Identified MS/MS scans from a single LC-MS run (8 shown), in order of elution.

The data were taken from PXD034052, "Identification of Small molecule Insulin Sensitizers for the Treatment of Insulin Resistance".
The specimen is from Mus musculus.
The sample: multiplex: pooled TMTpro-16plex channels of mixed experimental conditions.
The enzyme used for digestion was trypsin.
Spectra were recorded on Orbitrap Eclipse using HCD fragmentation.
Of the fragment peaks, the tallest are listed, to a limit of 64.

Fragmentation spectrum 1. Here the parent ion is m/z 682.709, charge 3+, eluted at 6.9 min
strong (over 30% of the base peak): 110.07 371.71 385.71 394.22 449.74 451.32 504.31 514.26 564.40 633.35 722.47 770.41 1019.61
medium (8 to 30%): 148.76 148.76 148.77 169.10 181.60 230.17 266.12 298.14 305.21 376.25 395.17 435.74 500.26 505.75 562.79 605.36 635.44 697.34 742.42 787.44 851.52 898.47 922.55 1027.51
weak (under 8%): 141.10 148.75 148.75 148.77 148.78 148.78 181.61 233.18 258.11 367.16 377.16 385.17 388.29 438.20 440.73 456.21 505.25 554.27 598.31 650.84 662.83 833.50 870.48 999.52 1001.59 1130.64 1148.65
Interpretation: (tmtpro)-AQEHQEPAESALK(tmtpro) (prob. 0.99)
Fragment assignments:
110.07	immonium H
141.10	PA-CO internal
169.10	PA internal
258.11	QE internal
266.12	HQ internal
298.14	EPA internal
305.21	intact tag
376.25	b1+
377.16	QEH-H2O internal
385.17	PAES internal
385.71	b4++
395.17	QEH internal
440.73	b5-H2O++
449.74	b5++
451.32	y1+
456.21	PAESA internal
504.31	b2+
505.25	b6-H2O++
505.75	b6-NH3++
514.26	b6++
554.27	b7-NH3++
562.79	b7++
564.40	y2+
598.31	b8++
605.36	a3+
633.35	b3+
635.44	y3+
662.83	b9++
697.34	b10-H2O++
722.47	y4+
742.42	a4+
770.41	b4+
833.50	y5-H2O+
851.52	y5+
870.48	a5+
898.47	b5+
922.55	y6+
999.52	a6+
1001.59	y7-H2O+
1019.61	y7+
1027.51	b6+
1130.64	y8-H2O+
1148.65	y8+

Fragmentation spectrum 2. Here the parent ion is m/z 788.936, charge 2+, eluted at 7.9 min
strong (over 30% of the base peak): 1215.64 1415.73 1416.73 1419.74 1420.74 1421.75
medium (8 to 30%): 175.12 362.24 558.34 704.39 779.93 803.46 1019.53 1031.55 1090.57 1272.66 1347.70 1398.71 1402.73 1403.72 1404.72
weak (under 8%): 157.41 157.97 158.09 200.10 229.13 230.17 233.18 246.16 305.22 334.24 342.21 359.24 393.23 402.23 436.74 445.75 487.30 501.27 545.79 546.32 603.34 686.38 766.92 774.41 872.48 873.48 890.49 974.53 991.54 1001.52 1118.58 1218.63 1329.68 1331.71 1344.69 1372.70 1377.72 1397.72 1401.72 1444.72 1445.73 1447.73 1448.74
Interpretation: (tmtpro)-GPSGTVSEAQLAR (prob. 0.99)
Fragment assignments:
158.09	y1-NH3+
175.12	y1+
229.13	y2-NH3+
246.16	y2+
305.22	intact tag
334.24	a1+
342.21	y3-NH3+
359.24	y3+
362.24	b1+
487.30	y4+
546.32	b3+
558.34	y5+
603.34	b4+
686.38	b5-H2O+
704.39	b5+
774.41	y7+
779.93	prec-H2O++
803.46	b6+
872.48	b7-H2O+
873.48	y8+
890.49	b7+
974.53	y9+
991.54	a8+
1001.52	b8-H2O+
1019.53	b8+
1031.55	y10+
1090.57	b9+
1118.58	y11+
1215.64	y12+
1218.63	b10+
1331.71	b11+

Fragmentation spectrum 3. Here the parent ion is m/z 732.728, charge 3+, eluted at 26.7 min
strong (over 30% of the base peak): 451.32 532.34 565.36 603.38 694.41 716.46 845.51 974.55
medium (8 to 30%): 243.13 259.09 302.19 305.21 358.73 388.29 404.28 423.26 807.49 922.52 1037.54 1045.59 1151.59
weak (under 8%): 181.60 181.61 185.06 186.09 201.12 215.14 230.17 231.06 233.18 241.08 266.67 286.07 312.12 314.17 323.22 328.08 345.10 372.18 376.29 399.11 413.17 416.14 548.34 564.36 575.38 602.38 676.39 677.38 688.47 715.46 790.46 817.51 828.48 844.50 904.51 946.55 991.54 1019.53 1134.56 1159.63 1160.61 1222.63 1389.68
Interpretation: (tmtpro)-VQALEEANNDLENK(tmtpro) via the M+1 peak (prob. 0.90)
Fragment assignments:
186.09	AN internal
215.14	LE-CO internal
241.08	EE-H2O internal
243.13	LE internal
259.09	EE internal
305.21	intact tag
314.17	ALE internal
372.18	LEE internal
376.29	a1+
404.28	b1+
451.32	y1+
532.34	b2+
548.34	y2-NH3+
565.36	y2+
575.38	a3+
603.38	b3+
676.39	y3-H2O+
677.38	y3-NH3+
688.47	a4+
694.41	y3+
716.46	b4+
790.46	y4-NH3+
807.49	y4+
817.51	a5+
828.48	b5-NH3+
845.51	b5+
904.51	y5-H2O+
922.52	y5+
946.55	a6+
974.55	b6+
1019.53	y6-NH3+
1045.59	b7+
1159.63	b8+

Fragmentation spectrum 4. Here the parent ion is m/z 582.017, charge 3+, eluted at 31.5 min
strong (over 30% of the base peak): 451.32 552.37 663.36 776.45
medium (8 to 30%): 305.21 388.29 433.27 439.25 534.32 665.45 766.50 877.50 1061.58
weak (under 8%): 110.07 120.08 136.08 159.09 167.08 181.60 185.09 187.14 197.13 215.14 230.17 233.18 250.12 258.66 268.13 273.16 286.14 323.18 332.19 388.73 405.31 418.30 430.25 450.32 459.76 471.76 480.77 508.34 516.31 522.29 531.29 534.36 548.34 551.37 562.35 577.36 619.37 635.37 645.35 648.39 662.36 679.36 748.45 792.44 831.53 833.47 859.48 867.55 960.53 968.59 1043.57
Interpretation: (tmtpro)-GATEITTTITK(tmtpro) (prob. 0.99)
Fragment assignments:
187.14	IT-CO internal
197.13	IT-H2O internal
215.14	IT internal
305.21	intact tag
433.27	b2+
451.32	y1+
516.31	b3-H2O+
534.32	b3+
534.36	y2-H2O+
552.37	y2+
635.37	a4+
645.35	b4-H2O+
663.36	b4+
665.45	y3+
748.45	a5+
766.50	y4+
776.45	b5+
859.48	b6-H2O+
867.55	y5+
877.50	b6+
960.53	b7-H2O+
968.59	y6+
1061.58	b8-H2O+

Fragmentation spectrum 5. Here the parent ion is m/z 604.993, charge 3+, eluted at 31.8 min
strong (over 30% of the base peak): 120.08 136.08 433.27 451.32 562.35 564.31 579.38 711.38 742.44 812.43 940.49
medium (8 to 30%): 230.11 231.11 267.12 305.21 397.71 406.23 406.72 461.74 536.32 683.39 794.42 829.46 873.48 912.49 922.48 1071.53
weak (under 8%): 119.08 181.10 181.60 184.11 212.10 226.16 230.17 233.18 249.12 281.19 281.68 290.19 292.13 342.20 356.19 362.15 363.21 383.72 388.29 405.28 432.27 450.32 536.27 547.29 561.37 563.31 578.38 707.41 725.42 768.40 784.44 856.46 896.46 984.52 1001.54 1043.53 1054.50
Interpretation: (tmtpro)-QMFTQMYQK(tmtpro) (prob. 0.99)
Fragment assignments:
120.08	immonium F
136.08	immonium Y
212.10	TQ-H2O internal
226.16	y1++
230.11	TQ internal
231.11	FT-H2O internal
249.12	FT internal
281.68	y2-NH3++
290.19	y2++
292.13	YQ internal
305.21	intact tag
363.21	y3-NH3++
405.28	a1+
433.27	b1+
451.32	y1+
536.32	a2+
547.29	b2-NH3+
561.37	y2-H2O+
562.35	y2-NH3+
564.31	b2+
579.38	y2+
683.39	a3+
711.38	b3+
725.42	y3-NH3+
742.44	y3+
784.44	a4+
794.42	b4-H2O+
812.43	b4+
856.46	y4-NH3+
873.48	y4+
912.49	a5+
922.48	b5-H2O+
940.49	b5+
984.52	y5-NH3+
1001.54	y5+
1043.53	a6+
1054.50	b6-NH3+
1071.53	b6+

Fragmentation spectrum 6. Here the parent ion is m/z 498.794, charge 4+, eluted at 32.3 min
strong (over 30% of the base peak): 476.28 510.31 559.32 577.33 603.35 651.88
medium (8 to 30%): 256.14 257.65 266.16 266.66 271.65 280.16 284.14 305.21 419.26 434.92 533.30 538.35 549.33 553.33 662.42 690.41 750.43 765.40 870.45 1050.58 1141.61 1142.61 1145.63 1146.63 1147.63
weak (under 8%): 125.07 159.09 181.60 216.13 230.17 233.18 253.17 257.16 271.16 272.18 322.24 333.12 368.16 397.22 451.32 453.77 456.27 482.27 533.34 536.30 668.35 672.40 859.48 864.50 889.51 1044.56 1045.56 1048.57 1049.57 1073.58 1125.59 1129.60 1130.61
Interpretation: (tmtpro)-NGTLPWLRPDSK(tmtpro) (prob. 0.99)
Fragment assignments:
159.09	immonium W
256.14	PW-CO internal
284.14	PW internal
305.21	intact tag
397.22	LPW internal
419.26	b1+
434.92	y8+++
451.32	y1+
453.77	y5++
456.27	WLR internal
476.28	b2+
482.27	LRPD internal
510.31	y6++
538.35	y2+
549.33	a3+
553.33	PWLR internal
559.32	b3-H2O+
577.33	b3+
603.35	y7++
651.88	y8++
662.42	a4+
672.40	b4-H2O+
690.41	b4+
750.43	y4+
765.40	PWLRPD internal
889.51	y5-NH3+

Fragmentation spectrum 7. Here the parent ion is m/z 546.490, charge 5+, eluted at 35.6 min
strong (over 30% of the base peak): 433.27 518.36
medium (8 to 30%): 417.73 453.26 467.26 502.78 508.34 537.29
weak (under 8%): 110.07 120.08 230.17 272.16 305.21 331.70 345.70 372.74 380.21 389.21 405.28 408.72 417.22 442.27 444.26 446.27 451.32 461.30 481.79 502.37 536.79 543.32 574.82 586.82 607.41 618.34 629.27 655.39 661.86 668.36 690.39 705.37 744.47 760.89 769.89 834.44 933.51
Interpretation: (tmtpro)-HTFSGVASVESSSGEAFHVGK(tmtpro) (prob. 0.99)
Fragment assignments:
110.07	immonium H
120.08	immonium F
272.16	b2++
305.21	intact tag
345.70	b3++
372.74	y4++
380.21	b4-H2O++
389.21	b4++
408.72	b5-H2O++
417.73	b5++
442.27	b1+
446.27	y5++
451.32	y1+
467.26	b6++
481.79	y6++
502.78	b7++
508.34	y2+
537.29	b8-H2O++
543.32	b2+
574.82	y8++
586.82	b9-H2O++
607.41	y3+
618.34	y9++
661.86	y10++
690.39	b3+
705.37	y11++
744.47	y4+
760.89	y12-H2O++
769.89	y12++
834.44	b5+
933.51	b6+

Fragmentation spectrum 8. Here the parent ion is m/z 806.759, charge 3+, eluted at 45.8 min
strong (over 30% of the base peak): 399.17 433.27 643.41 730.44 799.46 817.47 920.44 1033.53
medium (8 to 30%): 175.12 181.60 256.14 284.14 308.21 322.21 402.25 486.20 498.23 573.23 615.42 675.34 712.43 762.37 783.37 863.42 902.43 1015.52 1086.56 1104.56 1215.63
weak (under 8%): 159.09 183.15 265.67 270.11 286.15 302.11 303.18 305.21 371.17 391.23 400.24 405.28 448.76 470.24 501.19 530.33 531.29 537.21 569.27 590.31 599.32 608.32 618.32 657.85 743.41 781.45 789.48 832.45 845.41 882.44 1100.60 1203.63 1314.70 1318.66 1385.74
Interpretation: (tmtpro)-QPISSPWDVALGTSGSEVQR (prob. 0.99)
Fragment assignments:
159.09	immonium W
175.12	y1+
256.14	PW-CO internal
284.14	PW internal
286.15	y2-NH3+
302.11	WD internal
303.18	y2+
305.21	intact tag
371.17	SPW internal
399.17	PWD internal
402.25	y3+
405.28	a1+
433.27	b1+
486.20	SPWD internal
498.23	PWDV internal
530.33	b2+
531.29	y4+
569.27	PWDVA internal
615.42	a3+
618.32	y5+
643.41	b3+
675.34	y6+
712.43	b4-H2O+
730.44	b4+
762.37	y7+
789.48	a5+
799.46	b5-H2O+
817.47	b5+
845.41	y8-H2O+
863.42	y8+
902.43	y9-H2O+
920.44	y9+
1015.52	y10-H2O+
1033.53	y10+
1086.56	y11-H2O+
1100.60	b7+
1104.56	y11+
1203.63	y12+
1215.63	b8+
1314.70	b9+
1318.66	y13+
1385.74	b10+